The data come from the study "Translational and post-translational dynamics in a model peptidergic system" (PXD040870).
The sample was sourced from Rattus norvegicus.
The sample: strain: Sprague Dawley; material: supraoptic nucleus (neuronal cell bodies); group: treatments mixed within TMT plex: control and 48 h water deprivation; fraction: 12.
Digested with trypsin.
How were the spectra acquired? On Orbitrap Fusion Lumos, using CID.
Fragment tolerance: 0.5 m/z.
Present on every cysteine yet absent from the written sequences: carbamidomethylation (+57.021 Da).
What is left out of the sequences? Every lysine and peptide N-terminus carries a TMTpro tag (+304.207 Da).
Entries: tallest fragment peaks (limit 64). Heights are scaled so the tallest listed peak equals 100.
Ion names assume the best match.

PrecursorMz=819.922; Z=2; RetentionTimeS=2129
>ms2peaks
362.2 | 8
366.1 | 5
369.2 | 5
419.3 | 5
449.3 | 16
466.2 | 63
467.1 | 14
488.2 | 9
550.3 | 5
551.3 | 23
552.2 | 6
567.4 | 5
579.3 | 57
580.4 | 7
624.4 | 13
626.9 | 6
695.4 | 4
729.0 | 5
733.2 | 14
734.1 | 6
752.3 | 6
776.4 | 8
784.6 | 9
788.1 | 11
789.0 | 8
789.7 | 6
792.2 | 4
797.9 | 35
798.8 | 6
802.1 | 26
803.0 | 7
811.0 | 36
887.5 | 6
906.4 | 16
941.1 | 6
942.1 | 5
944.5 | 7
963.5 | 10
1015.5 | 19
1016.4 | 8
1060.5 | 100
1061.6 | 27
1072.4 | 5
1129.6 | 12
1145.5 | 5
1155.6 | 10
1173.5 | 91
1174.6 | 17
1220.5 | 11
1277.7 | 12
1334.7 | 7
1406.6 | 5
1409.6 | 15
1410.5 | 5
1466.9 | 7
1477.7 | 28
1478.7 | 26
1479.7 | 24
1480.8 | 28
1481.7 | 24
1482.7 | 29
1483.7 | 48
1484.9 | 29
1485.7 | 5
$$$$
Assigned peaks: 369.2 y3 +PPR | 466.2 y4 +P | 567.4 y5 +T | 624.4 y6 +G | 695.4 y7 +A | 752.3 y8 +G | 906.4 y10 +PG | 963.5 y11 +G | 1060.5 y12 +P | 1220.5 y13 +C | 1277.7 y14 +G | 362.2 b1 +G | 419.3 b2 +G | 579.3 b3 +C | 733.2 b5 +PG | 887.5 b7 +PG | 944.5 b8 +G | 1015.5 b9 +A | 1072.4 b10 +G | 1173.5 b11 +T | 550.3 y5-17 | 1155.6 b11-18 | 551.3 a3 | 1145.5 a11 | 811.0 precursor-18^2+ | 467.1 y4 isotope | 580.4 b3 isotope | 734.1 b5 isotope | 1016.4 b9 isotope | 1061.6 y12 isotope | 1174.6 b11 isotope
Best match: GGCPGPGGAGTPPPR (99%)
PTMs: only the fixed ones; Formula: C63[13C]7H112N20[15N]2O21S; Monoisotopic mass: 1637.8269 Da; Backbone bonds with an ion: 11 of 14; Protein match: Phosphatidate cytidylyltransferase 1 (Cds1, O35052); Neutral mass: 1637.829 Da; Residues the ladder does not order: P6-G7, P13-R15